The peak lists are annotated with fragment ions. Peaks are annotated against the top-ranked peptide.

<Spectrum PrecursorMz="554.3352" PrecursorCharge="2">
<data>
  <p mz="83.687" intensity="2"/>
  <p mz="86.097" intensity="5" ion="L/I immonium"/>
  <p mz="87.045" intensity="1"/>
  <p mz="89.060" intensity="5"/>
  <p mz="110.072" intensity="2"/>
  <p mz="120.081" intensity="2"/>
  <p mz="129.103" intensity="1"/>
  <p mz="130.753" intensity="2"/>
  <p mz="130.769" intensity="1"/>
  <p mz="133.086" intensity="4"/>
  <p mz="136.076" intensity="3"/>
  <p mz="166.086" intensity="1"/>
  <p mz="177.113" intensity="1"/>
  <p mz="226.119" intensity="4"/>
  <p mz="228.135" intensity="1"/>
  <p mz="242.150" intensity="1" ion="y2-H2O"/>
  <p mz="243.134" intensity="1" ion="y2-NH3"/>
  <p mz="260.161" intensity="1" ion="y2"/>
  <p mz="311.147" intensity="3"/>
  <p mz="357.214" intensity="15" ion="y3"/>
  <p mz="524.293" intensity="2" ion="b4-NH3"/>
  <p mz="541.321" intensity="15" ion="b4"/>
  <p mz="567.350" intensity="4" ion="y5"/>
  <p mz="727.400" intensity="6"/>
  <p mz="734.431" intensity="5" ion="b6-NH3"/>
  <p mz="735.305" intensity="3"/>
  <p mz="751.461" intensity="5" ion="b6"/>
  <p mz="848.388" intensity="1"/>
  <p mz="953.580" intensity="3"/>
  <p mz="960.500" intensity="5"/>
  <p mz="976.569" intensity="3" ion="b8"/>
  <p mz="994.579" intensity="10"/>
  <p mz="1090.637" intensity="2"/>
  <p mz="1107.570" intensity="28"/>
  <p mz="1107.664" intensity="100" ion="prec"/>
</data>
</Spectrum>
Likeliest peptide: RRLDPIPQL
Assignment confidence: very high, 99%
PTMs: none
Molecular formula: C49H86N16O13
Calculated mass: 1106.6560 Da
Mass error: -0.2 ppm
Explained intensity: 64%
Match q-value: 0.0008
Protein match: Store-operated calcium entry-associated regulatory factor (SARAF, Q96BY9)
Protein's organism: Homo sapiens
Precursor neutral mass: 1106.656 Da
Residues whose order the peaks leave open: R1-D4, P5-I6

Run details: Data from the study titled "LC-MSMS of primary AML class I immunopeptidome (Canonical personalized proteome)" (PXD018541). Derived from Homo sapiens. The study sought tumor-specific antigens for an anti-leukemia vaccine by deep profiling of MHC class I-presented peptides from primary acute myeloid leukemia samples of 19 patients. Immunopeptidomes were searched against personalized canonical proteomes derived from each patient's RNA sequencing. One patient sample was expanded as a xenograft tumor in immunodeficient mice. Conditions of this sample: material: xenograft tumor from NSG mouse; clinical group: acute myeloid leukemia; extract: MHC class I peptides. Prep note: protease digestion skipped. Acquisition was done on Q Exactive HF.